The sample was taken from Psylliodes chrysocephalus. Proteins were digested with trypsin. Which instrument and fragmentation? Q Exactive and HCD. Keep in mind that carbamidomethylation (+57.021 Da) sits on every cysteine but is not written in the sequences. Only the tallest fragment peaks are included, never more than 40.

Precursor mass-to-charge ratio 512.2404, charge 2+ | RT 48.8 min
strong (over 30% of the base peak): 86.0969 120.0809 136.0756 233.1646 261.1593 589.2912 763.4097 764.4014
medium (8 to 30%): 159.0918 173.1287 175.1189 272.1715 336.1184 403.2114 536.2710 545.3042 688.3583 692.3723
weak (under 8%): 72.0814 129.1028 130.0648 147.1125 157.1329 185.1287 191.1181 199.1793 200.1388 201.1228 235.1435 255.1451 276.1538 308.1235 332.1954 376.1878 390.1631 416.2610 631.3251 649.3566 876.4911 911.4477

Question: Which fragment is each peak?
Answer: imm. Y at 136.0756 | y4+ at 589.2912 | b3+ at 336.1184 | y5+ at 688.3583 | y3+ at 403.2114 | y1+ at 175.1189 | y2+ at 272.1715 | imm. W at 159.0918 | y2-NH3+ at 255.1451 | imm. V at 72.0814 | a3+ at 308.1235

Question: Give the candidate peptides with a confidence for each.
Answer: DGYVWMPR (confidence 99%)

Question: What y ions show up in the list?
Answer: y1, y2, y3, y4 and y5.

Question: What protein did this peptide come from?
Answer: Uncharacterized protein (PSYICH_LOCUS1904, A0A9P0CE15), residues 306 to 313.

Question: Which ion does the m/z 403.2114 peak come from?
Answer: The peak at m/z 403.2114 comes from y3+, that is, the last 3 residues (MPR), charge 1+.